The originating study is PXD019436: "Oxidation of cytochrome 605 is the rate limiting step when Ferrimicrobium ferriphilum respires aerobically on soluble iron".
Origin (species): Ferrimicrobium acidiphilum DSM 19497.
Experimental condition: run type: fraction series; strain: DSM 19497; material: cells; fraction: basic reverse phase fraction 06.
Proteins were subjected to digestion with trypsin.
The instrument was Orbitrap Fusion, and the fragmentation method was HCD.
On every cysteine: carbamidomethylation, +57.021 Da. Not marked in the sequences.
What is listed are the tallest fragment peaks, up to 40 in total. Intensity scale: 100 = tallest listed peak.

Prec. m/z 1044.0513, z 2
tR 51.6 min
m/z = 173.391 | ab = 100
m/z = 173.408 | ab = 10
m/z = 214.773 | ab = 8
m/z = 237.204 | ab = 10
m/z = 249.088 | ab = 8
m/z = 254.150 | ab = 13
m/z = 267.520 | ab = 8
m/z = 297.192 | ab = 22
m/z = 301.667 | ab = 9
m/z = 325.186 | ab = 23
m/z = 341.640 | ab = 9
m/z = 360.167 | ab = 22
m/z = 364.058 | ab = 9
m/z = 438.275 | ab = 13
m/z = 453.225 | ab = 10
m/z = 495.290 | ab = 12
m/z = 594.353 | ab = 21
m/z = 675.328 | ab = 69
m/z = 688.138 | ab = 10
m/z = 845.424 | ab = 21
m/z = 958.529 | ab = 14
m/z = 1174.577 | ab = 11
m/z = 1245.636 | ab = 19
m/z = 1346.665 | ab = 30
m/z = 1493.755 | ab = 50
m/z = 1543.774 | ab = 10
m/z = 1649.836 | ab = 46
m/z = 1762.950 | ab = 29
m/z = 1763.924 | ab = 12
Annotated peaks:
360.167	y(3)
675.328	y(6)
845.424	y(8)
958.529	y(9)
1174.577	y(11)
1245.636	y(12)
1346.665	y(13)
1493.755	y(14)
1649.836	y(16)
1762.950	y(17)
325.186	b(4)
438.275	b(5)
495.290	b(6)
594.353	b(7)
297.192	a(4)
254.150	internal PGV
453.225	internal PAFH
Candidates:
1. APGVLGVFTAESLGLPAFHGF	confident
Modifications: none; Molecular formula: C100H147N23O26; Calculated mass: 2086.0888 Da; Precursor mass error: -0.3 ppm; Matched intensity: 67%; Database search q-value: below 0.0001; Neutral mass: 2086.088 Da; Cleavage: one end was not made by the enzyme; Residues the ladder does not order: A1-V4, E11-S12, G14-L15, P16-F18, H19-F21